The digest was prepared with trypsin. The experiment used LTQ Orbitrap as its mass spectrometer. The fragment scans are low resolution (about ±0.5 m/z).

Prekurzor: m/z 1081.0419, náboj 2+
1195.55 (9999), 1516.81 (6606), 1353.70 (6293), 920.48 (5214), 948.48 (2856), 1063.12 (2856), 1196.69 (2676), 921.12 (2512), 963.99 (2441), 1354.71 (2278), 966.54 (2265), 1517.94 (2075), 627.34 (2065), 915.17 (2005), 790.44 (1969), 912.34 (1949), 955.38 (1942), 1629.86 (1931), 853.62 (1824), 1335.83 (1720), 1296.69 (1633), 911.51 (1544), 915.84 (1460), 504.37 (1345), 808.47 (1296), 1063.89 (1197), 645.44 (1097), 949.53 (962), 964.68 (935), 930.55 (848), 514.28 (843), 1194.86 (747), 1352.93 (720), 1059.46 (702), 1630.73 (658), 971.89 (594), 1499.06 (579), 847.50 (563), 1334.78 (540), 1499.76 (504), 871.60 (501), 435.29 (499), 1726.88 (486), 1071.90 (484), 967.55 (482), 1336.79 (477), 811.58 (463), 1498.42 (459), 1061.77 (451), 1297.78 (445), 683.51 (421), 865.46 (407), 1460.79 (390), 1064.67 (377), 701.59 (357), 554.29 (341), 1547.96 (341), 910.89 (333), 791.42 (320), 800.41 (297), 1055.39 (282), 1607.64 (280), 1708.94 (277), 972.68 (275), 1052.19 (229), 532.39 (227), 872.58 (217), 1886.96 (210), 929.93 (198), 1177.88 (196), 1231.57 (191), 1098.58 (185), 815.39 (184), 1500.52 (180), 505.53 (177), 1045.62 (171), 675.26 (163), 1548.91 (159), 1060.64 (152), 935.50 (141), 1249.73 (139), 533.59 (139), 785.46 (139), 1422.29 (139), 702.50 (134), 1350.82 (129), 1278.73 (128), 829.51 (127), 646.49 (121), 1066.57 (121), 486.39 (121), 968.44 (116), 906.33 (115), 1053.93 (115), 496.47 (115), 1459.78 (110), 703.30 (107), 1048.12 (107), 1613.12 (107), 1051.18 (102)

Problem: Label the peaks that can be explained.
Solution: 504.37 is a5; 514.28 is b5-H2O; 532.39 is b5; 554.29 is y4; 627.34 is b6-H2O; 645.44 is b6; 646.49 is b6 isotope; 683.51 is y5; 790.44 is b7-H2O; 808.47 is b7; 811.58 is y6; 847.50 is b8-H2O; 865.46 is b8; 911.51 is y15-H2O(2+); 912.34 is y7; 920.48 is y15(2+); 948.48 is b9-H2O; 949.53 is b9-H2O isotope; 963.99 is y16(2+); 966.54 is b9; 967.55 is b9 isotope; 1045.62 is b10-H2O; 1098.58 is y8; 1195.55 is y9; 1196.69 is y9 isotope; 1296.69 is y10; 1297.78 is y10 isotope; 1353.70 is y11; 1354.71 is y11 isotope; 1460.79 is b13-H2O; 1499.76 is y12-NH3; 1516.81 is y12; 1517.94 is y12 isotope; 1629.86 is y13; 1630.73 is y13 isotope

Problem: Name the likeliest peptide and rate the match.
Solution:
#1 SFSPIIYGTPWTQELC(cam)QK(+6): high, 99%

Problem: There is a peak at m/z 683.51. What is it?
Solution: The signal at m/z 683.51 corresponds to y5, namely the last 5 residues (ELCQK), charge 1+.

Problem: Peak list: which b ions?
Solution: b5, b6, b7, b8 and b9.

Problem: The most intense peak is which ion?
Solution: The identity of the m/z 1195.55 peak is y9: the last 9 residues (PWTQELCQK), charge 1+.

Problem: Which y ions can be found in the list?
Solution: y4, y5, y6, y7, y8, y9, y10, y11, y12, y13, y15 and y16.